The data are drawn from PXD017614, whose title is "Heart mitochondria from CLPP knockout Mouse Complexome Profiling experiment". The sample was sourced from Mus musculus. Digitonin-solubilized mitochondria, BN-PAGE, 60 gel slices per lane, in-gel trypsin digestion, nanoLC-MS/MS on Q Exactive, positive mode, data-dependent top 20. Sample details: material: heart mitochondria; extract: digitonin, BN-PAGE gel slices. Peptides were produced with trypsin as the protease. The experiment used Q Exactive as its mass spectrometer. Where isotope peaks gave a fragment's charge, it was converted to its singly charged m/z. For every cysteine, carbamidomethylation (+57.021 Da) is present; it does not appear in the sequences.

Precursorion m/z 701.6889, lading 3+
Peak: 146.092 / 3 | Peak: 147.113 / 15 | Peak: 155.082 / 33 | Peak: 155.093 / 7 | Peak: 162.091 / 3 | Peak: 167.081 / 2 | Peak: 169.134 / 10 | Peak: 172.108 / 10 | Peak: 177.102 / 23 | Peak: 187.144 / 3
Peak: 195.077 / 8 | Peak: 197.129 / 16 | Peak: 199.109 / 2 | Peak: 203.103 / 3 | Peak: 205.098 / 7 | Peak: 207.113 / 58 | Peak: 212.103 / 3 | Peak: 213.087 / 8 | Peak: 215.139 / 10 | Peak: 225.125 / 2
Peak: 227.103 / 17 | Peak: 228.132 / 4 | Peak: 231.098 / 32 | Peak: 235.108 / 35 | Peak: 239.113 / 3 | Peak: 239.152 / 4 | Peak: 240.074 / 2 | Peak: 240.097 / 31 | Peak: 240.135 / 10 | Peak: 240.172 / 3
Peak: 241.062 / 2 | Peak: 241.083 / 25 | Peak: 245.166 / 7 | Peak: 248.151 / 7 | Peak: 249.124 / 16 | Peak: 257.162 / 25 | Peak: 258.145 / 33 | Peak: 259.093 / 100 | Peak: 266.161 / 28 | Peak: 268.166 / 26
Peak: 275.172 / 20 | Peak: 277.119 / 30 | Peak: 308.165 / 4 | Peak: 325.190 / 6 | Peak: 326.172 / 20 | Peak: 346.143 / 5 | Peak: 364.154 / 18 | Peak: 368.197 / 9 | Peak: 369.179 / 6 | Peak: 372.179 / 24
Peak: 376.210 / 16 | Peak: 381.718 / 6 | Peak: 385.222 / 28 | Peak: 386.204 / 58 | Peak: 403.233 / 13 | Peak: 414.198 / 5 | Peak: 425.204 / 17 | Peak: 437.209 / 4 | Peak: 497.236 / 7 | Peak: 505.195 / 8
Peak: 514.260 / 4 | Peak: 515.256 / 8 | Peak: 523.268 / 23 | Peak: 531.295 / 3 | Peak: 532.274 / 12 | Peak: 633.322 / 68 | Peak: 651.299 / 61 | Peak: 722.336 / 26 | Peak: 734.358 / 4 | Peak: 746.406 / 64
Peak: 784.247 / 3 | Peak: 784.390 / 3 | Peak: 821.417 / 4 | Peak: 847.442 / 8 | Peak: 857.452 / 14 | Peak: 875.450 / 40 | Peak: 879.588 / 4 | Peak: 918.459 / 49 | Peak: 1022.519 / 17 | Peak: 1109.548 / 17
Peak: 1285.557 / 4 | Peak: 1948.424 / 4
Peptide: HKQEPGLGFSFELTEQQK
Posterior probability: 99%
Mods: none | Formula: C94H143N25O30 | Calculated mass: 2102.0433 Da | Precursor error: +0.8 ppm | Matched intensity: 40% | Protein's organism: Mus musculus | Precursor neutral mass: 2102.045 Da | Cleavage: one end was not made by the enzyme
Peak identities: 147.11 (y1) | 275.17 (y2) | 403.23 (y3) | 532.27 (y4) | 633.32 (y5) | 746.41 (y6) | 875.45 (y7) | 1022.52 (y8) | 1109.55 (y9) | 266.16 (b2) | 523.27 (b4) | 847.44 (b8) | 257.16 (y2-H2O) | 258.15 (y2-NH3) | 385.22 (y3-H2O) | 386.20 (y3-NH3) | 514.26 (y4-H2O) | 248.15 (b2-H2O) | 376.21 (b3-H2O) | 268.17 (internal-PGL) | 325.19 (internal-PGLG) | 346.14 (internal-SFE-H2O) | 364.15 (internal-SFE)